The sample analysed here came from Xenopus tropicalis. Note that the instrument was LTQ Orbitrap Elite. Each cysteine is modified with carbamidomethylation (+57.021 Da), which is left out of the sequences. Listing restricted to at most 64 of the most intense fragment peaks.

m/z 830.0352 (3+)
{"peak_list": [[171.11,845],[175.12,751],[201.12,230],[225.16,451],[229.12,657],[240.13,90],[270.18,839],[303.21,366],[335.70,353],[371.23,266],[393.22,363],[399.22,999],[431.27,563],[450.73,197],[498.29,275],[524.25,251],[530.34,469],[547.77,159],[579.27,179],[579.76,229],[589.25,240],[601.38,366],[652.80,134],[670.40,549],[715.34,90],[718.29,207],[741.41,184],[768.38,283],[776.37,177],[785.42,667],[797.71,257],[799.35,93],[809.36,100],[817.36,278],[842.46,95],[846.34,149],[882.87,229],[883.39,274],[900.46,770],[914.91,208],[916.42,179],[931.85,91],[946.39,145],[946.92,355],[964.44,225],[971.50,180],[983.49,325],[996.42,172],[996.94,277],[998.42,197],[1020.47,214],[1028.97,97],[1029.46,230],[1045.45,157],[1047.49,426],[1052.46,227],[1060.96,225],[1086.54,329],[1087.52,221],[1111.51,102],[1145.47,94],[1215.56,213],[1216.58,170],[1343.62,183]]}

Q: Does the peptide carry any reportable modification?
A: Yes - oxidation on M13 and phosphorylation on S16.

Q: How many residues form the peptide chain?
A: A total of 21 residues.

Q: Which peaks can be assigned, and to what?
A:
m/z 175.12: y1 +R
m/z 303.21: y2 +K
m/z 431.27: y3 +Q
m/z 530.34: y4 +V
m/z 601.38: y5 +A
m/z 768.38: y6 +S[+79.9663]
m/z 883.39: y7 +D
m/z 998.42: y8 +D
m/z 1145.47: y9 +M[+15.9949]
m/z 931.85: y15^2+
m/z 1045.45: y17^2+ +VK
m/z 171.11: b2 +GL
m/z 270.18: b3 +V
m/z 399.22: b4 +E
m/z 498.29: b5 +V
m/z 741.41: b7 +KD
m/z 842.46: b8 +T
m/z 971.50: b9 +E
m/z 1086.54: b10 +D
m/z 1215.56: b11 +E
m/z 1343.62: b12 +Q
m/z 670.40: y6-H3PO4
m/z 335.70: y6-H3PO4^2+
m/z 785.42: y7-H3PO4
m/z 393.22: y7-H3PO4^2+
m/z 900.46: y8-H3PO4
m/z 450.73: y8-H3PO4^2+
m/z 1047.49: y9-H3PO4
m/z 524.25: y9-H3PO4^2+
m/z 652.80: y11-H3PO4^2+
m/z 882.87: y15-H3PO4^2+
m/z 946.92: y16-H3PO4^2+
m/z 1060.96: y18-H3PO4^2+
m/z 371.23: a4
m/z 201.12: VE-CO internal
m/z 229.12: VE internal
m/z 1087.52: b10 isotope
m/z 1216.58: b11 isotope

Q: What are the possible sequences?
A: GLVEVKDTEDEQM[+15.9949]DDS[+79.9663]AVQKR [99%]

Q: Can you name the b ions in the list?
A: b2, b3, b4, b5, b7, b8, b9, b10, b11 and b12.

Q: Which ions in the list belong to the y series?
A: y1, y2, y3, y4, y5, y6, y7, y8, y9, y15 and y17.

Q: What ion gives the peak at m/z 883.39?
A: m/z 883.39 corresponds to y7, i.e. the last 7 residues (DSAVQKR), charge 1+.